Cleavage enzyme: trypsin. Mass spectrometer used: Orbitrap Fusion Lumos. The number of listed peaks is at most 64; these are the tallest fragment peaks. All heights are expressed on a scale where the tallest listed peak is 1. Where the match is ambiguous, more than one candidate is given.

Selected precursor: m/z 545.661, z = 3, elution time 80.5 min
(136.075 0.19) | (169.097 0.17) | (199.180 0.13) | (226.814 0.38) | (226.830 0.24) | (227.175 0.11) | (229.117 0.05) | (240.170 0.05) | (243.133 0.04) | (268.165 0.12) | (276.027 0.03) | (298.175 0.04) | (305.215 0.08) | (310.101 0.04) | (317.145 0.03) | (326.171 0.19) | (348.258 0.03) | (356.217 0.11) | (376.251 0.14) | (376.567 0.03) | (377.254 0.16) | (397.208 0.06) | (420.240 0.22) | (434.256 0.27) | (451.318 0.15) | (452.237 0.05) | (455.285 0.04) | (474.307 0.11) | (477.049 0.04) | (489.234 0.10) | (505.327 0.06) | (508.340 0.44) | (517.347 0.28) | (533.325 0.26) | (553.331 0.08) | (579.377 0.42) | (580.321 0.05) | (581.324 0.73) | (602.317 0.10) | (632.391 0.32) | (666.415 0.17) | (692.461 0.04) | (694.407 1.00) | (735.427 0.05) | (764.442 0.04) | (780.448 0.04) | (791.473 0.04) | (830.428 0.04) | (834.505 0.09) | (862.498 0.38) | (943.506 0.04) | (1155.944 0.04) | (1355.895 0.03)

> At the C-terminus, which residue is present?
K, that is, lysine.

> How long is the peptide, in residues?
12 residues long.

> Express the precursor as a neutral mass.
From (m/z − 1.00728) × 3 we get 1633.961 Da.

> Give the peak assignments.
451.318 = y1 +K(tmtpro), 508.340 = y2 +G, 579.377 = y3 +A, 692.461 = y4 +I, 227.175 = b2 +LI, 356.217 = b3 +E, 455.285 = b4 +V, 780.448 = b7 +PVE, 943.506 = b8 +Y, 199.180 = a2, 326.171 = int EVP, 489.234 = int PVEY, 602.317 = int PVEYI, 136.075 = Imm-Y, 305.215 = whole tag

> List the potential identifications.
LIEVPVEYIAGK(tmtpro), firm, 99%

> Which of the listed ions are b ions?
b2, b3, b4, b7 and b8.